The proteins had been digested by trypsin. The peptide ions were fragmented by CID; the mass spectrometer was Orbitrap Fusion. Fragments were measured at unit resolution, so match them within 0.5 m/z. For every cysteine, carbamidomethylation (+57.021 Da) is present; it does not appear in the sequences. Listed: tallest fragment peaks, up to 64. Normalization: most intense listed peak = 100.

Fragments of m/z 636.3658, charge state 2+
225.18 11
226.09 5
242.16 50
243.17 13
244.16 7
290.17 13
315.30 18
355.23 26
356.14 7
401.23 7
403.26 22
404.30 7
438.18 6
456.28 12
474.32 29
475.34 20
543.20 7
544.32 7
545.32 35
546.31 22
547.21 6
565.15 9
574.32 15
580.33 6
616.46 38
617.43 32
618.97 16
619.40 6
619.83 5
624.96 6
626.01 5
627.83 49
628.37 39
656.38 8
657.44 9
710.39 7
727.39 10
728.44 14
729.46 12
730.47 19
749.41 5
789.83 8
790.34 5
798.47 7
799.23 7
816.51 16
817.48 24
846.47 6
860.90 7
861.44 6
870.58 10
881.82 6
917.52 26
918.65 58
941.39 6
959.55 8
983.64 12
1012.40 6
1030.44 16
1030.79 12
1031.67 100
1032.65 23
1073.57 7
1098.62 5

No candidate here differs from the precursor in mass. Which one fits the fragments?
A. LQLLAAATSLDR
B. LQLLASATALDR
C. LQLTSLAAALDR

C - LQLTSLAAALDR. Matched b and y ions stand at 7 for A, 10 for B and 17 for C.

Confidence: 0.99
Ion assignments: 290.17: y2 | 403.26: y3 | 474.32: y4 | 545.32: y5 | 616.46: y6 | 729.46: y7 | 816.51: y8 | 917.52: y9 | 242.16: b2 | 355.23: b3 | 456.28: b4 | 543.20: b5 | 656.38: b6 | 727.39: b7 | 225.18: b2-NH3 | 438.18: b4-H2O | 710.39: b7-NH3 | 356.14: b3 13C | 404.30: y3 13C